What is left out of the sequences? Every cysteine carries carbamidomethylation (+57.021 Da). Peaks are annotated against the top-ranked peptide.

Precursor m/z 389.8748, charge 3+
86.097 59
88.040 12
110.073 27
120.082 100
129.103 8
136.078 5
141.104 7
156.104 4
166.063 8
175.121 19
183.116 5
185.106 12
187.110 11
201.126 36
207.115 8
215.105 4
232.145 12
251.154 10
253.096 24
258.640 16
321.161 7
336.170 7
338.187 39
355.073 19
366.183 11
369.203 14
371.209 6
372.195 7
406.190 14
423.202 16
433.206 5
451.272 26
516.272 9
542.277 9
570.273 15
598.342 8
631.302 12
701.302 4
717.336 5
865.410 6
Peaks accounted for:
86.097	immonium L/I
88.040	a1
110.073	immonium H
120.082	immonium F
136.078	immonium Y
175.121	y1
251.154	internal HL
253.096	b2
321.161	y2-NH3
338.187	y2
366.183	b3
423.202	b4
451.272	y3
542.277	a5
570.273	b5
598.342	y4
Ranked matches:
- DHLGFFIYR, near certain
Modified residues: none
Theoretical neutral mass: 1166.5873 Da
Mass error: +13.1 ppm
Share of listed intensity explained: 62%
Backbone bonds with an ion: 7 of 8
Taxon: Homo sapiens
Precursor neutral mass: 1166.603 Da
Cleavage: one end was not made by the enzyme
Order taken from the database: D1-H2

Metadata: Sampled organism(s): Homo sapiens. Sample conditions: strain: HK-2; material: cells. Peptides were generated by digestion with trypsin. Fragment spectra were generated by HCD and measured on Q Exactive.